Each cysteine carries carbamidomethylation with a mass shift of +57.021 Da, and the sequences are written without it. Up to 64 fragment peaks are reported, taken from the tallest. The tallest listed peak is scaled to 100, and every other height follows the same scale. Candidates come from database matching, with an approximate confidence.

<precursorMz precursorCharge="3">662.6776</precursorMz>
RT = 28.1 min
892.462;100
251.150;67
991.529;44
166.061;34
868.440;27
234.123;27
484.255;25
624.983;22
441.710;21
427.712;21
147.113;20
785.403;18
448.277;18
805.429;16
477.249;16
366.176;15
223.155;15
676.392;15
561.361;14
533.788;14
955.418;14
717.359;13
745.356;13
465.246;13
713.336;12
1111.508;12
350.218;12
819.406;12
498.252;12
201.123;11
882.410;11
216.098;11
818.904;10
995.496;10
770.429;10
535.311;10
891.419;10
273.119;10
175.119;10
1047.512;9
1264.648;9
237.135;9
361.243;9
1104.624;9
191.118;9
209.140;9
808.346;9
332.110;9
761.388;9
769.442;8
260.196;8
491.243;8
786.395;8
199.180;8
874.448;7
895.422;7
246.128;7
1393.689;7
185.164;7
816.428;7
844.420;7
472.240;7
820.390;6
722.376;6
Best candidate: IHVDKECLVSEDISTLK
Reliability: confident, 99%
Monoisotopic mass: 1985.0139 Da | Share of listed intensity explained: 60% | Cleavages seen: 16 of 16 | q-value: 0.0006 | Precursor neutral mass: 1985.011 Da
Ions assigned: y1 147.11 | y2 260.20 | y3 361.24 | y4 448.28 | y5 561.36 | y6 676.39 | y7 805.43 | y8 892.46 | y9 991.53 | y10 1104.62 | y11 1264.65 | y12 1393.69 | y13²⁺ 761.39 | y14²⁺ 818.90 | y15²⁺ 868.44 | y16³⁺ 624.98 | b2 251.15 | b3 350.22 | b4 465.25 | b6 722.38 | b7 882.41 | b7²⁺ 441.71 | b8 995.50 | b8²⁺ 498.25 | b12²⁺ 713.34 | y8-H2O 874.45 | a2 223.16 | internal IS 201.12 | internal HV-CO 209.14 | internal HV 237.14 | internal SED 332.11 | internal VDKE 472.24 | y14²⁺ M+1 819.41

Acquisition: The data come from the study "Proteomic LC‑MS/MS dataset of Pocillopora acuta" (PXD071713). Species: Pocillopora acuta. Pools of 10 larvae extracted with TFA and neutralised with Tris, reduced (TCEP), alkylated (chloroacetamide), trypsin-digested and C18-desalted. NanoLC on CSH C18 with a 45 min gradient, Q Exactive HF, positive ESI, Top20 DDA. Recorded for this sample: material: whole larvae (pool of 10); time: stage 4 settler. Proteins were subjected to digestion with trypsin. Mass spectrometer: Q Exactive HF. Fragmentation method: HCD.